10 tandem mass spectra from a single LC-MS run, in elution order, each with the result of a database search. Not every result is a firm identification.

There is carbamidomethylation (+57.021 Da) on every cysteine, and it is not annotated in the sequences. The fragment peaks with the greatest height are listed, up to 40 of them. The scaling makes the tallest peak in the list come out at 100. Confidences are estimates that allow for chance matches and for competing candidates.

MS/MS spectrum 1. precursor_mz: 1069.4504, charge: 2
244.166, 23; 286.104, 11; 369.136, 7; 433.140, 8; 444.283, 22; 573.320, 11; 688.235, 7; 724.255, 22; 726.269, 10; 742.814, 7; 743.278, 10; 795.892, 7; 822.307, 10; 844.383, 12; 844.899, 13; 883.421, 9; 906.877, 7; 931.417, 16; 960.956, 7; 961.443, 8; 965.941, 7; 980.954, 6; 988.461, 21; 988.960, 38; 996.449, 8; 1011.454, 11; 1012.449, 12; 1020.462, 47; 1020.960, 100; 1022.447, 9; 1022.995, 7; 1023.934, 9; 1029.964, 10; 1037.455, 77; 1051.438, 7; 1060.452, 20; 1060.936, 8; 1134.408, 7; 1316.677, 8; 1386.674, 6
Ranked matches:
* M(ox)ESSFGS(ph)PSKQESSESLPK | moderate, 65%
* M(ox)ESS(ph)FGSPSKQESSESLPK | very low, 5%
* something unlisted | very low, 30%
The peaks do not settle the modification site.
Fragment ions, taking the likeliest candidate:
244.166, 23 y2; 286.104, 11 unassigned; 369.136, 7 unassigned; 433.140, 8 b4-H2O; 444.283, 22 y4; 573.320, 11 y5; 688.235, 7 unassigned; 724.255, 22 b7-H3PO4; 726.269, 10 unassigned; 742.814, 7 unassigned; 743.278, 10 unassigned; 795.892, 7 unassigned; 822.307, 10 unassigned; 844.383, 12 y15++; 844.899, 13 unassigned; 883.421, 9 unassigned; 906.877, 7 unassigned; 931.417, 16 y17++; 960.956, 7 unassigned; 961.443, 8 unassigned; 965.941, 7 unassigned; 980.954, 6 unassigned; 988.461, 21 unassigned; 988.960, 38 unassigned; 996.449, 8 unassigned; 1011.454, 11 unassigned; 1012.449, 12 unassigned; 1020.462, 47 parent-H3PO4++; 1020.960, 100 parent-H3PO4++ isotope; 1022.447, 9 unassigned; 1022.995, 7 unassigned; 1023.934, 9 unassigned; 1029.964, 10 unassigned; 1037.455, 77 parent-CH4SO++; 1051.438, 7 unassigned; 1060.452, 20 parent-H2O++; 1060.936, 8 parent-NH3++; 1134.408, 7 b10; 1316.677, 8 y12; 1386.674, 6 unassigned

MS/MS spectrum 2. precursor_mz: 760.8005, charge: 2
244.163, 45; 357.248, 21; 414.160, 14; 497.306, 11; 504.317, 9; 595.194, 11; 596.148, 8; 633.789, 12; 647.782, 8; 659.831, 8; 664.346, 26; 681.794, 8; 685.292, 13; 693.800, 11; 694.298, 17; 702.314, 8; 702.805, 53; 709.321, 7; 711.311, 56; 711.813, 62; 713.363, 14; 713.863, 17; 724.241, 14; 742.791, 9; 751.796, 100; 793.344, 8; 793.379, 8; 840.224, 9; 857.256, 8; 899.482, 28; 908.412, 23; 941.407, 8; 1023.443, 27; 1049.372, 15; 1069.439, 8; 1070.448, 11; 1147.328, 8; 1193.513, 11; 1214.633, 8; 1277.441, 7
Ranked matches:
* QTS(ph)TDDECFIPK | moderate, 65%
* QTST(ph)DDECFIPK | very low, 15%
* QT(ph)STDDECFIPK | very low, 15%
The peaks do not settle the modification site.
Protein match: Cytohesin-interacting protein (CYTIP, O60759)
Position in protein: 277-288
Fragment ions, taking the likeliest candidate:
244.163, 45 y2; 357.248, 21 y3; 414.160, 14 unassigned; 497.306, 11 unassigned; 504.317, 9 y4; 595.194, 11 unassigned; 596.148, 8 unassigned; 633.789, 12 unassigned; 647.782, 8 y11-H3PO4++; 659.831, 8 unassigned; 664.346, 26 y5; 681.794, 8 unassigned; 685.292, 13 unassigned; 693.800, 11 unassigned; 694.298, 17 unassigned; 702.314, 8 unassigned; 702.805, 53 unassigned; 709.321, 7 unassigned; 711.311, 56 unassigned; 711.813, 62 parent-H3PO4++; 713.363, 14 unassigned; 713.863, 17 unassigned; 724.241, 14 unassigned; 742.791, 9 unassigned; 751.796, 100 parent-H2O++; 793.344, 8 unassigned; 793.379, 8 y6; 840.224, 9 b7-NH3; 857.256, 8 b7; 899.482, 28 unassigned; 908.412, 23 y7; 941.407, 8 unassigned; 1023.443, 27 y8; 1049.372, 15 unassigned; 1069.439, 8 unassigned; 1070.448, 11 unassigned; 1147.328, 8 b9-NH3; 1193.513, 11 y10-H3PO4; 1214.633, 8 unassigned; 1277.441, 7 b10

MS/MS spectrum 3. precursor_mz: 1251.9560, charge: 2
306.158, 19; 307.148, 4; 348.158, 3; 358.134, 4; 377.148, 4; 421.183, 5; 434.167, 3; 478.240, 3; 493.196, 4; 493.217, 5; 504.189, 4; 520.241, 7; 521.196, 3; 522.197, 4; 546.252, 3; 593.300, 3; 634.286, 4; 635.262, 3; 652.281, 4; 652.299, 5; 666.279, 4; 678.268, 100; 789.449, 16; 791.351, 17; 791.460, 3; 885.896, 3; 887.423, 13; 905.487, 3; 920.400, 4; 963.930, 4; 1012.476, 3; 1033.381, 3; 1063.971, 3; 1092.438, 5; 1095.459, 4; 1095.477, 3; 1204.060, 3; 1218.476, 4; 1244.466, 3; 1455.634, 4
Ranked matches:
* SNSSYLGSDEM(ox)GS(ph)GDELPCDMR | high, 85%
* something unlisted | very low, 15%
Intensity explained: 60%
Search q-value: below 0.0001
Protein match: Phosphatidylinositol 3,4,5-trisphosphate-dependent Rac exchanger 1 protein (PREX1, Q8TCU6)
Position in protein: 1188-1209
Residues the ladder does not order: S1-L6, G7-G12, G14-D15, P18-C19, M21-R22
Fragment ions:
306.158, 19 y2; 307.148, 4 unassigned; 348.158, 3 unassigned; 358.134, 4 b4-H2O; 377.148, 4 unassigned; 421.183, 5 y3; 434.167, 3 unassigned; 478.240, 3 unassigned; 493.196, 4 unassigned; 493.217, 5 unassigned; 504.189, 4 unassigned; 520.241, 7 unassigned; 521.196, 3 b5-H2O; 522.197, 4 unassigned; 546.252, 3 unassigned; 593.300, 3 unassigned; 634.286, 4 b6-H2O; 635.262, 3 b6-NH3; 652.281, 4 unassigned; 652.299, 5 b6; 666.279, 4 unassigned; 678.268, 100 y5; 789.449, 16 unassigned; 791.351, 17 y6; 791.460, 3 unassigned; 885.896, 3 unassigned; 887.423, 13 unassigned; 905.487, 3 unassigned; 920.400, 4 y7; 963.930, 4 unassigned; 1012.476, 3 unassigned; 1033.381, 3 unassigned; 1063.971, 3 unassigned; 1092.438, 5 y9; 1095.459, 4 unassigned; 1095.477, 3 unassigned; 1204.060, 3 unassigned; 1218.476, 4 y11-H3PO4; 1244.466, 3 b12; 1455.634, 4 unassigned

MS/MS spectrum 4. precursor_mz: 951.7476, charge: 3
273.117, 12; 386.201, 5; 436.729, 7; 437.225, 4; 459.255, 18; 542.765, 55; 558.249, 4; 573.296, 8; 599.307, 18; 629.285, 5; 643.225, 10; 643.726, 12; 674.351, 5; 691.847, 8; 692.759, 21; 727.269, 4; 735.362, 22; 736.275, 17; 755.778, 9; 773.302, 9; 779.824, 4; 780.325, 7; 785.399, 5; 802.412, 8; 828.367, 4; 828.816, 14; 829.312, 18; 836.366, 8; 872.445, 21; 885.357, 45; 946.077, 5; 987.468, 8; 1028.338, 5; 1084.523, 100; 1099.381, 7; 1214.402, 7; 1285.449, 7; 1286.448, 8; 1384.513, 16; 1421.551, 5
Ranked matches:
* EEGS(ph)LSDTEADAVSGQLPDPTTNPSAGK | low, 40%
* EEGSLS(ph)DTEADAVSGQLPDPTTNPSAGK | low, 40%
* EEGSLSDT(ph)EADAVSGQLPDPTTNPSAGK | very low, 5%
The peaks do not settle the modification site.
Protein match: Leucine-rich repeat-containing protein 47 (LRRC47, Q8N1G4)
Position in protein: 515-542
Fragment ions, taking the likeliest candidate:
273.117, 12 int SGQ; 386.201, 5 int SGQL; 436.729, 7 y9++; 437.225, 4 unassigned; 459.255, 18 y5; 542.765, 55 y11++; 558.249, 4 unassigned; 573.296, 8 y6; 599.307, 18 y12++; 629.285, 5 unassigned; 643.225, 10 unassigned; 643.726, 12 unassigned; 674.351, 5 y7; 691.847, 8 y14++; 692.759, 21 unassigned; 727.269, 4 unassigned; 735.362, 22 y15++; 736.275, 17 unassigned; 755.778, 9 unassigned; 773.302, 9 unassigned; 779.824, 4 unassigned; 780.325, 7 unassigned; 785.399, 5 unassigned; 802.412, 8 unassigned; 828.367, 4 unassigned; 828.816, 14 unassigned; 829.312, 18 unassigned; 836.366, 8 unassigned; 872.445, 21 y9; 885.357, 45 unassigned; 946.077, 5 parent-NH3+++; 987.468, 8 y10; 1028.338, 5 b9; 1084.523, 100 y11; 1099.381, 7 b10; 1214.402, 7 b11; 1285.449, 7 b12; 1286.448, 8 b12 isotope; 1384.513, 16 b13; 1421.551, 5 unassigned

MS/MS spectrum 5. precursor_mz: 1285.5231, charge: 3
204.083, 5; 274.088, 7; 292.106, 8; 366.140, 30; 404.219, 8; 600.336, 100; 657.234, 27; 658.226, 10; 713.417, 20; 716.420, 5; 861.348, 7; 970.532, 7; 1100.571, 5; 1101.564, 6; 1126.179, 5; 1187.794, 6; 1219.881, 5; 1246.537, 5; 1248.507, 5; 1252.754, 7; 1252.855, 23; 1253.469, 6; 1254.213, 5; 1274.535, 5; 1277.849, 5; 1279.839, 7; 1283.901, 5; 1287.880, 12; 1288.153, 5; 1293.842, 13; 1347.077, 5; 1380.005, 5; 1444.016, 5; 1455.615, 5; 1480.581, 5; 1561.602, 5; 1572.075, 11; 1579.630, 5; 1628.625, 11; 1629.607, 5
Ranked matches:
* NGFPHPEPDCNPSEAAS(ph)EESNS(ph)EIEQEIPVEQK | very low, 10%
* NGFPHPEPDCNPSEAASEES(ph)NS(ph)EIEQEIPVEQK | very low, 10%
* NGFPHPEPDCNPSEAAS(ph)EES(ph)NSEIEQEIPVEQK | very low, 10%
* NGFPHPEPDCNPS(ph)EAASEESNS(ph)EIEQEIPVEQK | very low, 10%
* something unlisted | low, 60%
The peaks do not settle the modification site.
Fragment ions, taking the likeliest candidate:
204.083, 5 unassigned; 274.088, 7 unassigned; 292.106, 8 unassigned; 366.140, 30 unassigned; 404.219, 8 y3; 600.336, 100 y5; 657.234, 27 unassigned; 658.226, 10 unassigned; 713.417, 20 y6; 716.420, 5 unassigned; 861.348, 7 unassigned; 970.532, 7 y8; 1100.571, 5 unassigned; 1101.564, 6 unassigned; 1126.179, 5 unassigned; 1187.794, 6 unassigned; 1219.881, 5 unassigned; 1246.537, 5 y22-H3PO4++; 1248.507, 5 unassigned; 1252.754, 7 unassigned; 1252.855, 23 parent-H3PO4+++; 1253.469, 6 unassigned; 1254.213, 5 unassigned; 1274.535, 5 unassigned; 1277.849, 5 unassigned; 1279.839, 7 parent-NH3+++; 1283.901, 5 unassigned; 1287.880, 12 unassigned; 1288.153, 5 unassigned; 1293.842, 13 unassigned; 1347.077, 5 unassigned; 1380.005, 5 unassigned; 1444.016, 5 unassigned; 1455.615, 5 unassigned; 1480.581, 5 unassigned; 1561.602, 5 b14-NH3; 1572.075, 11 unassigned; 1579.630, 5 unassigned; 1628.625, 11 unassigned; 1629.607, 5 unassigned

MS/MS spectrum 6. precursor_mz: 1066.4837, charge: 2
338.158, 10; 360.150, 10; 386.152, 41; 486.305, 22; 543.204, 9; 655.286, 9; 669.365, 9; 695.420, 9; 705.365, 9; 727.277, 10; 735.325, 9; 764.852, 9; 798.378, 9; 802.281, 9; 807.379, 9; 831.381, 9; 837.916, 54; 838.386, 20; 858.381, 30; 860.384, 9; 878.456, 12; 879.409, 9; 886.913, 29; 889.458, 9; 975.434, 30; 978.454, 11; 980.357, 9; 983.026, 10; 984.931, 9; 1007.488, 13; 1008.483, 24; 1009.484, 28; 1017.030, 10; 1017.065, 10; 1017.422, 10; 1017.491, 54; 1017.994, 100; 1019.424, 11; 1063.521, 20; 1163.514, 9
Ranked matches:
* (pyro)-QFTPCQLLADHANS(ph)PNKK | high, 90%
Intensity explained: 61%
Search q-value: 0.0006
Protein match: Trifunctional enzyme subunit alpha, mitochondrial (HADHA, P40939)
Position in protein: 743-760
Residues the ladder does not order: Q1-T3, P4-L7, L8-D10, A12-S14, P15-K18
Fragment ions:
338.158, 10 unassigned; 360.150, 10 b3; 386.152, 41 int PCQ; 486.305, 22 y4; 543.204, 9 unassigned; 655.286, 9 unassigned; 669.365, 9 y6-H3PO4; 695.420, 9 unassigned; 705.365, 9 unassigned; 727.277, 10 b6-H2O; 735.325, 9 unassigned; 764.852, 9 unassigned; 798.378, 9 unassigned; 802.281, 9 unassigned; 807.379, 9 unassigned; 831.381, 9 unassigned; 837.916, 54 y15-H3PO4++; 838.386, 20 y7; 858.381, 30 b7; 860.384, 9 unassigned; 878.456, 12 unassigned; 879.409, 9 unassigned; 886.913, 29 y15++; 889.458, 9 unassigned; 975.434, 30 y8; 978.454, 11 unassigned; 980.357, 9 unassigned; 983.026, 10 unassigned; 984.931, 9 b17-NH3++; 1007.488, 13 unassigned; 1008.483, 24 unassigned; 1009.484, 28 unassigned; 1017.030, 10 unassigned; 1017.065, 10 unassigned; 1017.422, 10 unassigned; 1017.491, 54 parent-H3PO4++; 1017.994, 100 parent-H3PO4++ isotope; 1019.424, 11 unassigned; 1063.521, 20 y10-H3PO4; 1163.514, 9 unassigned

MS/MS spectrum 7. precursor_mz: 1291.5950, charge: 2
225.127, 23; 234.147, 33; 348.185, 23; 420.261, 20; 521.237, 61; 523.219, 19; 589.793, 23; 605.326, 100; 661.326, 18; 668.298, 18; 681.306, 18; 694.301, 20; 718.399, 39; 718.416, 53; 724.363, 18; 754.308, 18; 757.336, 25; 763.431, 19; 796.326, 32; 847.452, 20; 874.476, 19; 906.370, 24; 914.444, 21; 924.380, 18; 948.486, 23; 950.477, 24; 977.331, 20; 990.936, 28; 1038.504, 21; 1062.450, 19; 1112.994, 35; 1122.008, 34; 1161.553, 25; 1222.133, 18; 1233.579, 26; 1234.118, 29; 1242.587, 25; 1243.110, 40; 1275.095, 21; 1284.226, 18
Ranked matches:
* LKPFFEGMSQSS(ph)SQTEIGSLNSK | very low, 25%
* LKPFFEGMSQS(ph)SSQTEIGSLNSK | very low, 25%
* LKPFFEGMSQSSS(ph)QTEIGSLNSK | very low, 20%
* LKPFFEGMS(ph)QSSSQTEIGSLNSK | very low, 20%
The peaks do not settle the modification site.
Protein match: Phosphofurin acidic cluster sorting protein 1 (PACS1, Q6VY07)
Position in protein: 399-421
Fragment ions, taking the likeliest candidate:
225.127, 23 unassigned; 234.147, 33 y2; 348.185, 23 y3; 420.261, 20 unassigned; 521.237, 61 int PFFE; 523.219, 19 unassigned; 589.793, 23 unassigned; 605.326, 100 y6; 661.326, 18 b12-H3PO4++; 668.298, 18 unassigned; 681.306, 18 unassigned; 694.301, 20 unassigned; 718.399, 39 unassigned; 718.416, 53 y7; 724.363, 18 y14-H3PO4++; 754.308, 18 unassigned; 757.336, 25 unassigned; 763.431, 19 unassigned; 796.326, 32 unassigned; 847.452, 20 y8; 874.476, 19 unassigned; 906.370, 24 unassigned; 914.444, 21 unassigned; 924.380, 18 b16-NH3++; 948.486, 23 y9; 950.477, 24 b8; 977.331, 20 unassigned; 990.936, 28 unassigned; 1038.504, 21 unassigned; 1062.450, 19 unassigned; 1112.994, 35 unassigned; 1122.008, 34 y21-H3PO4++; 1161.553, 25 unassigned; 1222.133, 18 unassigned; 1233.579, 26 unassigned; 1234.118, 29 unassigned; 1242.587, 25 parent-H3PO4++; 1243.110, 40 unassigned; 1275.095, 21 unassigned; 1284.226, 18 unassigned

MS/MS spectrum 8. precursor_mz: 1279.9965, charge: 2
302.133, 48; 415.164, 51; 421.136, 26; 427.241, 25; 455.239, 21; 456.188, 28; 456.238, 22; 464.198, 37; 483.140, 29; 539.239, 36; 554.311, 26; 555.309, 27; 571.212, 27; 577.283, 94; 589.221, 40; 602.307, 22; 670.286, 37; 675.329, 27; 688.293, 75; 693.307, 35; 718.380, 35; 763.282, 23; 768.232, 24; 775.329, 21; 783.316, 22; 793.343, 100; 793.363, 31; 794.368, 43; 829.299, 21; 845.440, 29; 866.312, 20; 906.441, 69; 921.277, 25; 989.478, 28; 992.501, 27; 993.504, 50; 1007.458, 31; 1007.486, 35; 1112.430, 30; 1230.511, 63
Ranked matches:
* VDSMSS(ph)VEEDDYDTLTDIDSDK | low, 55%
* VDSMS(ph)SVEEDDYDTLTDIDSDK | very low, 20%
* VDSMSSVEEDDY(ph)DTLTDIDSDK | very low, 5%
* something unlisted | very low, 20%
The peaks do not settle the modification site.
Protein match: SID1 transmembrane family member 2 (SIDT2, Q8NBJ9)
Position in protein: 399-420
Fragment ions, taking the likeliest candidate:
302.133, 48 b3; 415.164, 51 b4-H2O; 421.136, 26 int DSMS; 427.241, 25 unassigned; 455.239, 21 unassigned; 456.188, 28 unassigned; 456.238, 22 unassigned; 464.198, 37 y4; 483.140, 29 unassigned; 539.239, 36 unassigned; 554.311, 26 unassigned; 555.309, 27 unassigned; 571.212, 27 unassigned; 577.283, 94 y5; 589.221, 40 b6-H3PO4; 602.307, 22 unassigned; 670.286, 37 unassigned; 675.329, 27 unassigned; 688.293, 75 b7-H3PO4; 693.307, 35 unassigned; 718.380, 35 unassigned; 763.282, 23 unassigned; 768.232, 24 unassigned; 775.329, 21 unassigned; 783.316, 22 unassigned; 793.343, 100 unassigned; 793.363, 31 y7; 794.368, 43 unassigned; 829.299, 21 unassigned; 845.440, 29 unassigned; 866.312, 20 unassigned; 906.441, 69 y8; 921.277, 25 unassigned; 989.478, 28 y9-H2O; 992.501, 27 unassigned; 993.504, 50 unassigned; 1007.458, 31 unassigned; 1007.486, 35 y9; 1112.430, 30 unassigned; 1230.511, 63 unassigned

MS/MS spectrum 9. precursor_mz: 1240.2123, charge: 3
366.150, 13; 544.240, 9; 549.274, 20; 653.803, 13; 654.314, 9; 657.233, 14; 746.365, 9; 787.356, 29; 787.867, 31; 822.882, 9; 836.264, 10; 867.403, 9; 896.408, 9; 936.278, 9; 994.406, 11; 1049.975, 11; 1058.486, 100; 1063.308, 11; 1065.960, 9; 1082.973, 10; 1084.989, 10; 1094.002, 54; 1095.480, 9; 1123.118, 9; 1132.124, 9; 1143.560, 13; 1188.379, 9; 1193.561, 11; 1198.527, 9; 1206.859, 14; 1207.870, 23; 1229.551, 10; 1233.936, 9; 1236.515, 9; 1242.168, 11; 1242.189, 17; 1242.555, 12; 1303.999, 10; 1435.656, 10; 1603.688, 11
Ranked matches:
* LAS(ph)PSGSTSS(ph)GLEVVAPEGTSAPGGGPGTLDDSATICR | very low, 10%
* LAS(ph)PSGSTS(ph)SGLEVVAPEGTSAPGGGPGTLDDSATICR | very low, 10%
* LAS(ph)PSGS(ph)TSSGLEVVAPEGTSAPGGGPGTLDDSATICR | very low, 5%
* LAS(ph)PS(ph)GSTSSGLEVVAPEGTSAPGGGPGTLDDSATICR | very low, 5%
* something unlisted | moderate, 70%
The peaks do not settle the modification site.
Fragment ions, taking the likeliest candidate:
366.150, 13 unassigned; 544.240, 9 unassigned; 549.274, 20 y4; 653.803, 13 unassigned; 654.314, 9 unassigned; 657.233, 14 unassigned; 746.365, 9 unassigned; 787.356, 29 y16++; 787.867, 31 unassigned; 822.882, 9 y17++; 836.264, 10 unassigned; 867.403, 9 unassigned; 896.408, 9 unassigned; 936.278, 9 unassigned; 994.406, 11 b11-H3PO4; 1049.975, 11 y22-NH3++; 1058.486, 100 y22++; 1063.308, 11 unassigned; 1065.960, 9 unassigned; 1082.973, 10 unassigned; 1084.989, 10 y23-H2O++; 1094.002, 54 y23++; 1095.480, 9 unassigned; 1123.118, 9 unassigned; 1132.124, 9 unassigned; 1143.560, 13 unassigned; 1188.379, 9 unassigned; 1193.561, 11 unassigned; 1198.527, 9 unassigned; 1206.859, 14 unassigned; 1207.870, 23 unassigned; 1229.551, 10 unassigned; 1233.936, 9 unassigned; 1236.515, 9 b13-H3PO4; 1242.168, 11 unassigned; 1242.189, 17 unassigned; 1242.555, 12 unassigned; 1303.999, 10 unassigned; 1435.656, 10 unassigned; 1603.688, 11 b16

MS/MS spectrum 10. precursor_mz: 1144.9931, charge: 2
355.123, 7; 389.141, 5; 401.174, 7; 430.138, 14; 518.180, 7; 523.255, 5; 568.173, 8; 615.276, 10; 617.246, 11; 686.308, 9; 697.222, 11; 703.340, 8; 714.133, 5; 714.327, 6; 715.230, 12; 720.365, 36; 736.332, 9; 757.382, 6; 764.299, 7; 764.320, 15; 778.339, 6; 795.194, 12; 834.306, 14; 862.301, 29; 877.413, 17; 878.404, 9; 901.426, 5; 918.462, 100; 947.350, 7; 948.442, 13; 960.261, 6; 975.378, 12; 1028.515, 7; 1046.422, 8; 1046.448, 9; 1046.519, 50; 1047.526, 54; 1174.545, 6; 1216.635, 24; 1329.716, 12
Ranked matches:
* VYS(ph)S(ph)SEFLAVQPTPTFAER | very low, 35%
* VYS(ph)SS(ph)EFLAVQPTPTFAER | very low, 20%
* VYSS(ph)S(ph)EFLAVQPTPTFAER | very low, 10%
* VY(ph)SS(ph)SEFLAVQPTPTFAER | very low, 10%
* something unlisted | very low, 25%
The peaks do not settle the modification site.
Fragment ions, taking the likeliest candidate:
355.123, 7 unassigned; 389.141, 5 unassigned; 401.174, 7 unassigned; 430.138, 14 b3; 518.180, 7 unassigned; 523.255, 5 unassigned; 568.173, 8 unassigned; 615.276, 10 unassigned; 617.246, 11 unassigned; 686.308, 9 unassigned; 697.222, 11 unassigned; 703.340, 8 y6-NH3; 714.133, 5 unassigned; 714.327, 6 unassigned; 715.230, 12 b6-H3PO4; 720.365, 36 y6; 736.332, 9 unassigned; 757.382, 6 unassigned; 764.299, 7 unassigned; 764.320, 15 unassigned; 778.339, 6 unassigned; 795.194, 12 b6-H2O; 834.306, 14 unassigned; 862.301, 29 b7-H3PO4; 877.413, 17 unassigned; 878.404, 9 unassigned; 901.426, 5 y8-NH3; 918.462, 100 y8; 947.350, 7 unassigned; 948.442, 13 unassigned; 960.261, 6 b7; 975.378, 12 b8-H3PO4; 1028.515, 7 y9-H2O; 1046.422, 8 b9-H3PO4; 1046.448, 9 unassigned; 1046.519, 50 y9; 1047.526, 54 y9 isotope; 1174.545, 6 unassigned; 1216.635, 24 y11; 1329.716, 12 y12

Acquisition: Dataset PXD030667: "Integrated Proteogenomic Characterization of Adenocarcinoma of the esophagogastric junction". The sample derives from Homo sapiens. Tissue ground in liquid nitrogen, Triton X-100 lysis, TCA precipitation, trypsin digestion; IMAC phosphopeptide enrichment for phosphoproteome; nanoElute nanoLC on 25 cm C18 column, timsTOF Pro in PASEF mode. The proteins were cleaved with trypsin.